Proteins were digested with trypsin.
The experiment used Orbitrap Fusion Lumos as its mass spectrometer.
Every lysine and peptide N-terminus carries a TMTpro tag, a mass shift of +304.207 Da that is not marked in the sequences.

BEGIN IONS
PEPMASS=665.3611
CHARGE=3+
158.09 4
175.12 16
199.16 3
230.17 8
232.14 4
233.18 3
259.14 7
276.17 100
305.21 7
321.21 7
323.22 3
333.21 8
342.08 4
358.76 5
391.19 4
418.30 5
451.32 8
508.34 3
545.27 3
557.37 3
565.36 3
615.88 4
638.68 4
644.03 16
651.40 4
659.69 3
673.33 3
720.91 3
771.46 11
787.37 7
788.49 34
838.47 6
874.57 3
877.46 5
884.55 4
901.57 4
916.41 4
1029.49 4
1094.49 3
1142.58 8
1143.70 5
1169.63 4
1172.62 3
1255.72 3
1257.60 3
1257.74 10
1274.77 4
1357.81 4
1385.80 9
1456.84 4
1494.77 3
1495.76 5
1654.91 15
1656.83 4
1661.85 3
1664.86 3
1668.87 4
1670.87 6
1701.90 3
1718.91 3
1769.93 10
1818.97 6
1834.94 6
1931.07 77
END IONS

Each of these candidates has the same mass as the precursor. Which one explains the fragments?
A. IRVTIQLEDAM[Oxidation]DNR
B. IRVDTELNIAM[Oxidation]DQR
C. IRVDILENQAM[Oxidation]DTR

Candidate C, IRVDILENQAM[Oxidation]DTR. Matched b and y ions: 3 for A, 3 for B and 11 for C.

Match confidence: very high
Peak annotations:
276.17: y2
788.49: b4
644.03: precursor-CH4SO+++
175.12: y1
1654.91: b12-CH4SO
771.46: b4-NH3
1257.74: b8
1385.80: b9
1142.58: y10-CH4SO
259.14: y2-NH3
787.37: y7-CH4SO
305.21: whole tag
1143.70: b7
418.30: b1
1357.81: a9
916.41: y8-CH4SO
901.57: b5
391.19: y3
158.09: y1-NH3
1456.84: b10
1029.49: y9-CH4SO
884.55: b5-NH3
545.27: y5-CH4SO
1718.91: b12
557.37: b2-NH3
659.69: precursor-NH3+++
673.33: y6-CH4SO